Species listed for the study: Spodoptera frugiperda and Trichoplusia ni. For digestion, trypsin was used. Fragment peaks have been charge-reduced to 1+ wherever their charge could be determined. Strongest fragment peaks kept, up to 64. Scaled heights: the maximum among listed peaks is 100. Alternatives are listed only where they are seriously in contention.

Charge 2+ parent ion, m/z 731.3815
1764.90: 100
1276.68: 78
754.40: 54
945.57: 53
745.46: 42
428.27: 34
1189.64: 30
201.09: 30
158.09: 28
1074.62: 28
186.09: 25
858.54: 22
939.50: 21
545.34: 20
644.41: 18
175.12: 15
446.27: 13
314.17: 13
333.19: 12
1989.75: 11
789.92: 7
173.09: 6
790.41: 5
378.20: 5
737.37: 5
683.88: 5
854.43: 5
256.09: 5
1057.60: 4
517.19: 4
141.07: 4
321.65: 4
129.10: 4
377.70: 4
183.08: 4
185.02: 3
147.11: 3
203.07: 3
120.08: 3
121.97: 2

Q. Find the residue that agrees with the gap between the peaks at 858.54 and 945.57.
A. Taking the difference yields 87.03, in agreement with serine (S), residue mass 87.03.

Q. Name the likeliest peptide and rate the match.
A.
- NASDESLTVVLTGR (near certain, 99%)

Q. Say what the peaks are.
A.
y12 1276.68
y9 945.57
y7 745.46
y11 1189.64
a2 158.09
y10 1074.62
b2 186.09
y8 858.54
y5 545.34
y6 644.41
y1 175.12
y4 446.27
y3 333.19
b3-NH3 256.09
y10-NH3 1057.60
b5 517.19
int. SD 203.07

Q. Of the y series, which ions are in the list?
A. y1, y3, y4, y5, y6, y7, y8, y9, y10, y11 and y12.

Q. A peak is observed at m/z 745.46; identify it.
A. Ion: y7. m/z: 745.46. Corresponds to the last 7 residues (TVVLTGR), charge 1+.

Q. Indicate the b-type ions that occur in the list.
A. b2 and b5.